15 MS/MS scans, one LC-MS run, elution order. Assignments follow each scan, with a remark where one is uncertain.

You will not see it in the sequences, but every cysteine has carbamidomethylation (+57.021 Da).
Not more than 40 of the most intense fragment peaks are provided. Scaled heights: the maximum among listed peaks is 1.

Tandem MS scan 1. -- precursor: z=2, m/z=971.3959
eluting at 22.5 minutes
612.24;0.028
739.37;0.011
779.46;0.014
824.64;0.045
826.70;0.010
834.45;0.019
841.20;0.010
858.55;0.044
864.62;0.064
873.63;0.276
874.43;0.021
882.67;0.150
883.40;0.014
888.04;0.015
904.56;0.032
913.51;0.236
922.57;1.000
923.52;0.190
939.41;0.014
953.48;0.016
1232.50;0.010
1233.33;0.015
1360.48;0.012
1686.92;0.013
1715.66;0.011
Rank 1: RVSS[+79.9663]SRSVS[+79.9663]GS[+79.9663]PEPAAK
How sure: doubtful, 10%
Other contenders: RVSSS[+79.9663]RSVS[+79.9663]GS[+79.9663]PEPAAK (doubtful, 10%); RVS[+79.9663]SSRSVS[+79.9663]GS[+79.9663]PEPAAK (doubtful, 10%); RVSSSRS[+79.9663]VS[+79.9663]GS[+79.9663]PEPAAK (doubtful, 10%)
Same sequence; the site is what is uncertain.
Peak identities for the leading candidate:
  612.24 y6
  779.46 y7
  922.57 prec-H3PO4++
  939.41 b8
  1232.50 b11-H3PO4

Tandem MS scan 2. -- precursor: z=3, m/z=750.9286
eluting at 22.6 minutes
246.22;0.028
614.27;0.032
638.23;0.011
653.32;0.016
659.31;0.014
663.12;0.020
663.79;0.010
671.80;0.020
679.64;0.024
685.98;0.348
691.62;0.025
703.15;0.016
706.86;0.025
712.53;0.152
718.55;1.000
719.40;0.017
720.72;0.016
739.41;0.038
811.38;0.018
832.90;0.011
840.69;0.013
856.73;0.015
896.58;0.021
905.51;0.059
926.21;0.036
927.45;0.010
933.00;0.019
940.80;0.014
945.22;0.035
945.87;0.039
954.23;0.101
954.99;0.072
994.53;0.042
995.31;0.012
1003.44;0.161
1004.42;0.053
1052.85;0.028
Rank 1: SGKNS[+79.9663]QEDS[+79.9663]EDS[+79.9663]EEKDVK
How sure: fairly confident, 90%
Mods: phosphorylation on S5, phosphorylation on S9 and phosphorylation on S12; Molecular formula: C78H130N23O48P3; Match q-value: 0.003; Source protein: Nuclear ubiquitous casein and cyclin-dependent kinase substrate 1 (Nucks1, Q80XU3); Species: Mus musculus
Peak identities:
  246.22 y2
  614.27 y10-H3PO4++
  671.80 y11-H3PO4++
  712.53 y11-NH3++
  718.55 prec-H3PO4+++
  926.21 b8
  945.87 b15++
  954.23 b16-H3PO4++
  994.53 b16-H2O++
  1003.44 b16++
  1052.85 b17++

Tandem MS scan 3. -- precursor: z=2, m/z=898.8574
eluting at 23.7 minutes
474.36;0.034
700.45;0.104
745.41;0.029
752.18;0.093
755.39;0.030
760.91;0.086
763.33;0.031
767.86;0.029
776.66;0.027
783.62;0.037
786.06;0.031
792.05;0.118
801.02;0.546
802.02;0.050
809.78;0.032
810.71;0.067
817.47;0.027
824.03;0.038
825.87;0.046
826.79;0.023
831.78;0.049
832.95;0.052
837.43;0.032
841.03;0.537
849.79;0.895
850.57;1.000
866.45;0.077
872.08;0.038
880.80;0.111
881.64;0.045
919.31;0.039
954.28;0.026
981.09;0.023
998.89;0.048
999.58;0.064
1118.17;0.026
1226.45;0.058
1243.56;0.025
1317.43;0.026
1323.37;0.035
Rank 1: RRS[+79.9663]PS[+79.9663]VSS[+79.9663]PEPTEK
How sure: tentative, 45%
Other contenders: RRS[+79.9663]PSVS[+79.9663]S[+79.9663]PEPTEK (doubtful, 25%); RRS[+79.9663]PS[+79.9663]VS[+79.9663]SPEPTEK (doubtful, 5%)
Same sequence; the site is what is uncertain.
Peak identities for the leading candidate:
  474.36 y4
  700.45 y6
  745.41 b6-H3PO4
  849.79 prec-H3PO4++
  999.58 b8-H3PO4
  1317.43 y11
  1323.37 b10

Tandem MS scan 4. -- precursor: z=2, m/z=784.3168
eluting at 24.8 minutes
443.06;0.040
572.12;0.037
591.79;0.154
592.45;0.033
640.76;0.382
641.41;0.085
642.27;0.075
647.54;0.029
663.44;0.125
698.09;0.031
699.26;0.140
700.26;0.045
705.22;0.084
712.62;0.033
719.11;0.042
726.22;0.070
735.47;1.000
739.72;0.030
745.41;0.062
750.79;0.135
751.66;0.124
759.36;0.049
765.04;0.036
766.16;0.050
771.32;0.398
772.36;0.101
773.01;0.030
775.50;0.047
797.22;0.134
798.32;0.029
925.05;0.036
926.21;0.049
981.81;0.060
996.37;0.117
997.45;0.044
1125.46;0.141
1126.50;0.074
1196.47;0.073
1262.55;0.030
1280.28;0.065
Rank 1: SAEPTREPGAEAES[+79.9663]G
How sure: confident, 99%
Mods: phosphorylation on S14; Molecular formula: C59H95N18O30P; Source protein: Protein unc-119 homolog A (Unc119, Q9Z2R6); Species: Mus musculus; Peptide ends: one end was not made by the enzyme
Peak identities:
  443.06 y4
  572.12 y5
  591.79 y12-H3PO4++
  640.76 y12++
  642.27 b6
  663.44 b13++
  699.26 y8-H3PO4
  705.22 y13++
  735.47 prec-H3PO4++
  771.32 b7
  772.36 b7 M+1
  797.22 y8
  798.32 y8 M+1
  926.21 y9
  996.37 b10
  997.45 b10 M+1
  1125.46 b11
  1126.50 b11 M+1
  1196.47 b12
  1262.55 y12-H2O

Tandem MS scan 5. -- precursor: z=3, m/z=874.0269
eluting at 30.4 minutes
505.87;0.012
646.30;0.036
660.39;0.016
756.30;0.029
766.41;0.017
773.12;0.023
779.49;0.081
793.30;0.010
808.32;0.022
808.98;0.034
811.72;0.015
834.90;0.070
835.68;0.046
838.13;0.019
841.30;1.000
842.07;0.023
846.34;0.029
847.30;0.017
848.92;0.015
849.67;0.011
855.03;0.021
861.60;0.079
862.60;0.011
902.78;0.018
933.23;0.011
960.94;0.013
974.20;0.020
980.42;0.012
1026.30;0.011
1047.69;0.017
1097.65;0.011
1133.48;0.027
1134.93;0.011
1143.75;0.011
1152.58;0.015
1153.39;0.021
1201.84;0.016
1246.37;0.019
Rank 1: GES[+79.9663]ESEAKGEMETEAKGEPESEAK at M+1
How sure: leaning, 70%
Other contenders: GESES[+79.9663]EAKGEMETEAKGEPESEAK at M+1 (doubtful, 15%)
Same sequence; the site is what is uncertain.
Source protein: Germ cell nuclear acidic protein (Gcna, A0A1D9BZF0); Species: Mus musculus
Peak identities for the leading candidate:
  756.30 y21+++
  841.30 prec-H3PO4+++
  846.34 y8
  847.30 y8 M+1
  861.60 y16++
  1133.48 y21++

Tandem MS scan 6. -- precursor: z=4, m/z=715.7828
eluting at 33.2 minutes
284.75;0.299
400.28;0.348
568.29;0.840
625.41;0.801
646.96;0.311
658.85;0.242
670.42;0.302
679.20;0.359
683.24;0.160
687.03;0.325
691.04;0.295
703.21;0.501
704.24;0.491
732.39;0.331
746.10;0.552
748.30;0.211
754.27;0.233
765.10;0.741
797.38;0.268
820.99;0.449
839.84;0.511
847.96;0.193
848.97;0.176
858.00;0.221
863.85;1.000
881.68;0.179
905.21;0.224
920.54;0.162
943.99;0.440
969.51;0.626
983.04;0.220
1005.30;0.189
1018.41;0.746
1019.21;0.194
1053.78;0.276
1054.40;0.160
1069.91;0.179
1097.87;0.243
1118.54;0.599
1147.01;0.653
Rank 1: LPAPAKPEQDS[+79.9663]DS[+79.9663]DS[+79.9663]EGAAEGPAGAPR
How sure: leaning, 75%
Peak identities:
  284.75 y6++
  400.28 y4
  568.29 y6
  625.41 y7
  683.24 y14++
  754.27 y8
  797.38 b14-H2O++
  905.21 b16-H3PO4++
  969.51 b18-H3PO4++
  983.04 b17++
  1005.30 b19-H3PO4++
  1018.41 b18++
  1053.78 b19++
  1097.87 b21-H3PO4++
  1118.54 b20++
  1147.01 b21++

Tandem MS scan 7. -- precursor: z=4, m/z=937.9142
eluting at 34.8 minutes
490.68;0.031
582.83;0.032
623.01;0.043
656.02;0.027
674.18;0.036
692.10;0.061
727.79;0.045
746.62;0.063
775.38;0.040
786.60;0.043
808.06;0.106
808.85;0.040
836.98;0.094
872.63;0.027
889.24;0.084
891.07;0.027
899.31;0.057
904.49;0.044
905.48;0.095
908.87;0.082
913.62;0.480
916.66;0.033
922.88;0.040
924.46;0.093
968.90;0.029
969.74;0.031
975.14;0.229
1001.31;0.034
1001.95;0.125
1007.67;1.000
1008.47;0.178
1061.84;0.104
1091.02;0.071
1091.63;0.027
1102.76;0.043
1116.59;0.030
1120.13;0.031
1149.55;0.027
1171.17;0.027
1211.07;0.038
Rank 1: unassigned

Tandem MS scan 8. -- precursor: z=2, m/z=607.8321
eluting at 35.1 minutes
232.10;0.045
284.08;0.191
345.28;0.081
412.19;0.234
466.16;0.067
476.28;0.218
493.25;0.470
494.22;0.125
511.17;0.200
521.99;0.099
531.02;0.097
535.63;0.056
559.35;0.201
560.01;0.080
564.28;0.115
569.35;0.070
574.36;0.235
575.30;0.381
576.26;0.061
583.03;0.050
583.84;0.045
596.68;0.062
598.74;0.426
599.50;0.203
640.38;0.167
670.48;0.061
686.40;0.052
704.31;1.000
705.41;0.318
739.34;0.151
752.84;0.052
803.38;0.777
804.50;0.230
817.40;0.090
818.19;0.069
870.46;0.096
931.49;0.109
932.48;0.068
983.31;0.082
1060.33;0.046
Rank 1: PGEKVEVMLGR
How sure: confident, 99%
Mods: none; Molecular formula: C52H91N15O16S; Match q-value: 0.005; Source protein: RIKEN cDNA 1700013H16 gene (1700013H16Rik, Q9DAC5); Species: Mus musculus; Peptide ends: one end was not made by the enzyme
Peak identities:
  232.10 y2
  284.08 b3
  345.28 y3
  412.19 b4
  466.16 y8++
  476.28 y4
  493.25 b5-H2O
  511.17 b5
  521.99 y9-H2O++
  531.02 y9++
  559.35 y10++
  575.30 y5
  576.26 y5 M+1
  598.74 prec-H2O++
  640.38 b6
  686.40 y6-H2O
  704.31 y6
  705.41 y6 M+1
  739.34 b7
  803.38 y7
  804.50 y7 M+1
  870.46 b8
  931.49 y8
  932.48 y8 M+1

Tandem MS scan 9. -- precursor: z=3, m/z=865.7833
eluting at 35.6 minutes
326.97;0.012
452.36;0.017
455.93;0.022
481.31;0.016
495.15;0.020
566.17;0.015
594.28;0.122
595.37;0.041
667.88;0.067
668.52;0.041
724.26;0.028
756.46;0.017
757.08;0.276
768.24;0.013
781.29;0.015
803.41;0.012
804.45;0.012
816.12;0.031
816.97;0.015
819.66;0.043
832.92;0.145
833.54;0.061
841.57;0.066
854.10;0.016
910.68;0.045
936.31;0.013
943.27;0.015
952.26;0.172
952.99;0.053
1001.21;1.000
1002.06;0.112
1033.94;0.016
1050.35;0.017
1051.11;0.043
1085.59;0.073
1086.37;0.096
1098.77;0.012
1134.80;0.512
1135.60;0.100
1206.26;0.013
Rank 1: ALAAPAVPPAPGPPGPRS[+79.9663]PQREPQR at M+1
How sure: leaning, 75%
Other contenders: ALAAPAVPPAPGPPGPRS[+79.9663]PQ[+0.9840]REPQR (doubtful, 10%)
The 1 Da shift has two readings: isotope or deamidation.
Source protein: Serine/threonine-protein kinase PAK 4 (Pak4, Q8BTW9); Species: Mus musculus
Peak identities for the leading candidate:
  455.93 y7++
  594.28 b7
  757.08 y21+++
  832.92 prec-H3PO4+++
  841.57 b10-H2O
  952.26 y17++ or y18-H3PO4++
  1001.21 y18++
  1085.59 y21-H3PO4++
  1086.37 y20++
  1134.80 y21++

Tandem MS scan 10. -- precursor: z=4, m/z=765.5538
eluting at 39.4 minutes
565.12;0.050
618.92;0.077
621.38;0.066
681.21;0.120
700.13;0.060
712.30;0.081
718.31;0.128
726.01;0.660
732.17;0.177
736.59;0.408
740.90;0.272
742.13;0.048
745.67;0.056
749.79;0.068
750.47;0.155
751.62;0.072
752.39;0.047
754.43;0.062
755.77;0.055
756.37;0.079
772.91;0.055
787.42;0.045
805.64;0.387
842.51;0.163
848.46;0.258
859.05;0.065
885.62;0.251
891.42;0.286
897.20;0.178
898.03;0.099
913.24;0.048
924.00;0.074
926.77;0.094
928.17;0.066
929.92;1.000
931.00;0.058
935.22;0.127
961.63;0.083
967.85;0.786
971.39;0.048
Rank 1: GT[+79.9663]LDEEDEEADSDTDDIDHRVTEESR at M+1
How sure: doubtful, 20%
Other contenders: GTLDEEDEEADS[+79.9663]DTDDIDHRVTEESR at M+1 (doubtful, 20%)
Same sequence; the site is what is uncertain.
Peak identities for the leading candidate:
  736.59 y12++
  740.90 prec-H3PO4++++

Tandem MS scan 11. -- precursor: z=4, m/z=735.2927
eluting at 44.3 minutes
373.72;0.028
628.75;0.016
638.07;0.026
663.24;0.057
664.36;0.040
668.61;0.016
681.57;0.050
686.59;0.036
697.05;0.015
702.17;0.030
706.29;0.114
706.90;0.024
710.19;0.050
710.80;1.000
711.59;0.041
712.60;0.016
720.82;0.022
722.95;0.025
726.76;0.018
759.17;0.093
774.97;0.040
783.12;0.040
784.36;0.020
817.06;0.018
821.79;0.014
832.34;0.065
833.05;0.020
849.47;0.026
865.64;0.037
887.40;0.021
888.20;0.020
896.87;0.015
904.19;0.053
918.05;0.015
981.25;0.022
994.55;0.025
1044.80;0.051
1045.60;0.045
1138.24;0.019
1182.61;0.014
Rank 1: KNTFTAWS[+79.9663]EEDS[+79.9663]DYEIDDRDVNK at M+1
How sure: tentative, 45%
Other contenders: KNTFTAWS[+79.9663]EEDSDY[+79.9663]EIDDRDVNK at M+1 (tentative, 40%)
Same sequence; the site is what is uncertain.
Source protein: La-related protein 1 (Larp1, Q6ZQ58); Species: Mus musculus
Peak identities for the leading candidate:
  373.72 y6++
  663.24 b6
  710.80 prec-H3PO4++++
  759.17 y17+++
  774.97 y12++
  849.47 b7
  1044.80 y16++

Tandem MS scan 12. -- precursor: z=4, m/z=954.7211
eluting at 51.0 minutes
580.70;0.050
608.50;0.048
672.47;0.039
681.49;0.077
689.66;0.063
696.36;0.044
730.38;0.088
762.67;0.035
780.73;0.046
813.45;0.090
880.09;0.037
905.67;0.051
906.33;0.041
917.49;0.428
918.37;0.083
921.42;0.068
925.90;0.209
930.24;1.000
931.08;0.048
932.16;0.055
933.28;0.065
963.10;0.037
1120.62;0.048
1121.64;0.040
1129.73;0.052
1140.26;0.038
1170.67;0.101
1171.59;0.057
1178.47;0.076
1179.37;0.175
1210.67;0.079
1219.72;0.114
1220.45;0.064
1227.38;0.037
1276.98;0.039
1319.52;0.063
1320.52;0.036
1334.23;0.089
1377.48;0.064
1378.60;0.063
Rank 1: GSRPPLILQSQSLPCSS[+79.9663]PRDVPPDILLDS[+79.9663]PERK at M+1
How sure: tentative, 50%
Other contenders: GSRPPLILQSQS[+79.9663]LPCSSPRDVPPDILLDS[+79.9663]PERK at M+1 (doubtful, 15%); GSRPPLILQSQSLPCS[+79.9663]SPRDVPPDILLDS[+79.9663]PERK at M+1 (doubtful, 15%); GSRPPLILQS[+79.9663]QSLPCSSPRDVPPDILLDS[+79.9663]PERK at M+1 (doubtful, 5%)
Same sequence; the site is what is uncertain.
Source protein: Nipped-B-like protein (Nipbl, Q6KCD5); Species: Mus musculus
Peak identities for the leading candidate:
  608.50 b6
  681.49 y12-H3PO4++
  696.36 y5
  730.38 y12++
  813.45 y20+++
  930.24 prec-H3PO4++++
  1129.73 b21-H3PO4++
  1170.67 y20-H3PO4++
  1219.72 y20++
  1319.52 y22++

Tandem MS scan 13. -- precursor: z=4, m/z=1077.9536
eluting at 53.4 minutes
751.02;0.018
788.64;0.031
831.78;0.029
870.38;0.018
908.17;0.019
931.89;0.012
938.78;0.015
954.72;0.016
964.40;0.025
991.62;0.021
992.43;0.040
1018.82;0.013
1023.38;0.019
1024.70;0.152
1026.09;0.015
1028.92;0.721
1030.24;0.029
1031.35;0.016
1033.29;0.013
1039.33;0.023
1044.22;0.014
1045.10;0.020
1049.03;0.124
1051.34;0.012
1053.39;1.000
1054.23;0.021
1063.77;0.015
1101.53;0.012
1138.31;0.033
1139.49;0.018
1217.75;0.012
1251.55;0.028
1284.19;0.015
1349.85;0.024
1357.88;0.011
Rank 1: unassigned

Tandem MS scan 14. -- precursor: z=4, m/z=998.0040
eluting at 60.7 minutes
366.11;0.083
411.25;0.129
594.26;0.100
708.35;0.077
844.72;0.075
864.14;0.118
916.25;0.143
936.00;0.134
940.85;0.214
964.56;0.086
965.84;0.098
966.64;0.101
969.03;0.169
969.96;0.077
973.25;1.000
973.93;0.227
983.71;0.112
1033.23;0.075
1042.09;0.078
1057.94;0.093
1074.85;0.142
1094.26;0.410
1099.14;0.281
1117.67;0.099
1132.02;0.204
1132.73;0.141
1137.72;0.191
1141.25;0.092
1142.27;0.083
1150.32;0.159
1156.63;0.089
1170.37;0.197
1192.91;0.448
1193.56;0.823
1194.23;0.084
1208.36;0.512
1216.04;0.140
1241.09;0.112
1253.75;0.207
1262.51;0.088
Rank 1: DIHLDLPSTNFVCKDVEDSLPIKESAQAVAVALS[+79.9663]PK at M+2
How sure: leaning, 80%
Peak identities:
  366.11 b3
  411.25 y3
  594.26 b5
  964.56 a9
  973.25 prec-H3PO4++++
  1033.23 y28+++
  1117.67 y11-NH3
  1132.02 b31+++ or y31+++
  1141.25 b20-H2O++
  1150.32 b20++
  1170.37 y32+++
  1208.36 y33+++
  1253.75 b11

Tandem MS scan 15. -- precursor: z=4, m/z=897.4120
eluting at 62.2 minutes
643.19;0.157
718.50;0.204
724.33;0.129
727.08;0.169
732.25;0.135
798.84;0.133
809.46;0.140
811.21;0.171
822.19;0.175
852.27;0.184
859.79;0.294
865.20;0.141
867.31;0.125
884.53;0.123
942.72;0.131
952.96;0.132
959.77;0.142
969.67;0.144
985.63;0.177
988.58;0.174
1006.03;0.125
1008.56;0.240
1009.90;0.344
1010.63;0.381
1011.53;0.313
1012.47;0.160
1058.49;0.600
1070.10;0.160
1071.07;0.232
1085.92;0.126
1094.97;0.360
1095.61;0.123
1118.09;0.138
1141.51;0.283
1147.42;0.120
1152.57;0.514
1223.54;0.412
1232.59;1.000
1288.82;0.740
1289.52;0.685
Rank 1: no reliable match

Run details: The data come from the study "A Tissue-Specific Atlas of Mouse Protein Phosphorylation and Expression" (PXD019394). Source organism: Mus musculus. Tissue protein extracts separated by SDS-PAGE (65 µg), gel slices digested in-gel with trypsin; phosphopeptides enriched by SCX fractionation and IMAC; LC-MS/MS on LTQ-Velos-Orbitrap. Experimental condition: run type: fraction series; material: testis; extract: phosphopeptides, SCX-IMAC enrichment; fraction: 11. The peptides result from digestion with trypsin. Fragmentation mode: CID. Fragments were measured at unit resolution, so match them within 0.5 m/z.